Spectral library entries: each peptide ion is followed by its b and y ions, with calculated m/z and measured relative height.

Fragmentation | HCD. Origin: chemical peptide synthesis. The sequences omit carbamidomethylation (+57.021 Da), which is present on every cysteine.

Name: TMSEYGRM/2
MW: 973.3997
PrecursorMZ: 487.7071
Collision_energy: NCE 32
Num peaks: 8
150.058 3 y1
233.095 9 b2
320.127 2 b3
363.181 6 y3
526.244 24 y4
655.287 11 y5
742.319 100 y6
873.359 5 y7

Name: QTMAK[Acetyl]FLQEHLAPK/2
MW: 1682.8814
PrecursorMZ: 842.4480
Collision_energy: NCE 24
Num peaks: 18
147.113 10 y1
230.114 7 b2
244.166 100 y2
315.203 38 y3
432.191 12 b4
565.346 12 y5
602.297 13 b5
694.388 12 y6
727.895 32 y12^2
778.419 16 y13^2
822.447 37 y7
935.531 30 y8
1082.599 65 y9
1252.705 33 y10
1323.742 33 y11
1369.693 10 b11
1440.730 51 b12
1454.782 13 y12

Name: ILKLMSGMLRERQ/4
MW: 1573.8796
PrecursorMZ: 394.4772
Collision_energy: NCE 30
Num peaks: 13
147.076 1 y1
303.178 2 y2
355.270 4 b3
416.727 2 y6^2
432.220 1 y3
445.237 10 y7^2
450.244 12 y11^3
468.354 1 b4
487.939 4 y12^3
488.753 25 y8^2
554.273 34 y9^2
610.816 100 y10^2
674.863 13 y11^2

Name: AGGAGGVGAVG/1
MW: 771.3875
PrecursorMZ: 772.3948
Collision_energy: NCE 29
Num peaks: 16
175.108 6 y2
186.087 5 b3
246.145 3 y3
257.124 12 b4
303.166 4 y4
314.146 13 b5
371.167 40 b6
402.235 12 y5
459.256 7 y6
470.236 77 b7
516.278 10 y7
527.257 29 b8
587.315 2 y8
598.294 100 b9
644.336 6 y9
697.363 64 b10

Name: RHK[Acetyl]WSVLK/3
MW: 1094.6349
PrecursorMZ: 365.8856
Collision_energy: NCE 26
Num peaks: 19
147.113 79 y1
147.587 44 b2^2
232.640 26 b3^2
260.197 59 y2
294.167 66 b2
325.680 58 b4^2
359.265 15 y3
369.196 100 b5^2
401.745 23 y6^2
418.730 16 b6^2
446.297 77 y4
464.273 90 b3
470.274 2 y7^2
475.272 7 b7^2
632.377 42 y5
650.352 11 b4
737.384 45 b5
802.482 18 y6
836.453 55 b6

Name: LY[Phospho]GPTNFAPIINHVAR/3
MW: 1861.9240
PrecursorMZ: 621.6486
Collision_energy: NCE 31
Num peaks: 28
175.119 3 y1
241.645 1 y4^2
246.156 2 y2
298.667 1 y5^2
345.224 3 y3
355.209 3 y6^2
357.121 12 b2
411.751 2 y7^2
414.142 5 b3
460.277 34 y8^2
482.283 4 y4
495.796 7 y9^2
569.330 1 y10^2
596.326 14 y5
612.243 3 b5
626.352 1 y11^2
709.410 23 y6
725.402 2 y13^2
726.286 43 b6
753.912 3 y14^2
822.494 8 y7
873.354 9 b7
875.427 2 y15^2
919.547 100 y8
944.391 6 b8
990.584 10 y9
1137.653 3 y10
1251.696 1 y11

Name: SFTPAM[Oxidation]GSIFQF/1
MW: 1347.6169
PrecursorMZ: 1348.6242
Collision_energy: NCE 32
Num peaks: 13
235.108 61 b2
294.145 52 y2
336.155 70 b3
441.213 48 y3
504.245 52 b5
651.281 43 b6
708.302 26 b7
795.334 52 b8
845.386 22 y7
908.418 26 b9
1013.476 100 y9
1055.487 9 b10
1114.524 13 y10

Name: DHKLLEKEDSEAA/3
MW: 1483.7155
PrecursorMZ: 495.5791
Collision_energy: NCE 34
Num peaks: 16
127.050 3 b2^2
161.092 100 y2
253.093 77 b2
381.188 29 b3
432.751 6 b7^2
494.272 36 b4
497.272 12 b8^2
554.785 22 b9^2
598.301 30 b10^2
607.356 24 b5
662.823 36 b11^2
698.341 16 b12^2
736.399 19 b6
864.494 6 b7
993.536 7 b8
1108.563 7 b9

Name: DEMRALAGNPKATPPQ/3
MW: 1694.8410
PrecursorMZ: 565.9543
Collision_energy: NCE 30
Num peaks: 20
147.076 10 y1
244.129 44 y2
245.077 4 b2
341.182 35 y3
358.673 2 b6^2
369.711 2 y7^2
394.192 2 b7^2
479.724 3 b9^2
528.251 2 b10^2
532.218 1 b4
592.298 2 b11^2
603.255 4 b5
627.817 15 b12^2
678.340 100 b13^2
716.340 9 b6
726.867 8 b14^2
738.414 6 y7
787.377 8 b7
844.398 8 b8
958.441 19 b9

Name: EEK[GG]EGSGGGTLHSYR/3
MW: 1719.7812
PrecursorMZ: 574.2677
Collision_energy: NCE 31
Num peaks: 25
175.119 6 y1
259.092 5 b2
281.640 21 y4^2
338.182 13 y2
388.706 5 y6^2
417.217 6 y7^2
425.214 31 y3
445.728 8 y8^2
474.238 31 y9^2
501.230 14 b3
517.754 23 y10^2
546.265 100 y11^2
562.273 72 y4
610.786 62 y12^2
630.273 3 b4
675.357 16 y5
687.294 1 b5
731.855 20 y13^2
776.405 4 y6
833.426 4 y7
890.448 5 y8
947.469 6 y9
1034.501 2 y10
1046.438 1 b10
1091.523 4 y11

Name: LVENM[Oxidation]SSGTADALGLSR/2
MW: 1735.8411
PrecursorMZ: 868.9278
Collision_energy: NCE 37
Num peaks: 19
175.119 20 y1
213.160 32 b2
262.151 22 y2
342.202 6 b3
375.235 7 y3
432.257 49 y4
456.245 5 b4
545.341 22 y5
603.281 6 b5
616.378 100 y6
731.405 31 y7
802.442 37 y8
903.489 20 y9
960.511 62 y10
1047.543 54 y11
1134.575 72 y12
1281.610 4 y13
1395.653 3 y14
1524.696 2 y15

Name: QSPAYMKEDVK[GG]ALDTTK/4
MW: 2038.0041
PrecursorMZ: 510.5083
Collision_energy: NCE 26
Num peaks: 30
147.113 10 y1
216.098 12 b2
248.160 5 y2
289.163 2 y5^2
324.682 2 y6^2
349.208 14 y3
384.188 4 b4
445.751 26 y7^2
464.235 37 y4
464.559 2 b11^3
488.238 3 b12^3
495.285 20 y8^2
498.261 7 y12^3
525.732 5 b9^2
547.251 3 b5
552.615 11 y13^3
552.798 3 y9^2
575.266 20 b10^2
576.294 13 y14^3
577.319 57 y5
608.645 100 y15^3
617.320 5 y10^2
637.656 11 y16^3
648.356 94 y6
681.367 17 y11^2
746.887 21 y12^2
828.419 19 y13^2
863.938 10 y14^2
890.494 5 y7
1149.525 3 b10

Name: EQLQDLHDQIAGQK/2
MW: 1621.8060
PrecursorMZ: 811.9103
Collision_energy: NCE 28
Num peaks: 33
147.113 33 y1
258.108 84 b2
275.171 12 y2
332.193 67 y3
371.193 18 b3
403.230 70 y4
448.733 6 y8^2
499.251 2 b4
505.275 7 y9^2
516.314 20 y5
554.257 2 b9^2
562.788 7 y10^2
610.799 2 b10^2
614.278 8 b5
626.818 22 y11^2
644.373 31 y6
683.360 90 y12^2
727.362 7 b6
738.857 24 b13^2
747.389 14 y13^2
759.400 59 y7
864.421 16 b7
896.458 100 y8
979.448 19 b8
1009.543 51 y9
1107.506 30 b9
1124.569 67 y10
1220.591 27 b10
1252.628 37 y11
1291.628 22 b11
1348.649 17 b12
1365.712 42 y12
1476.708 10 b13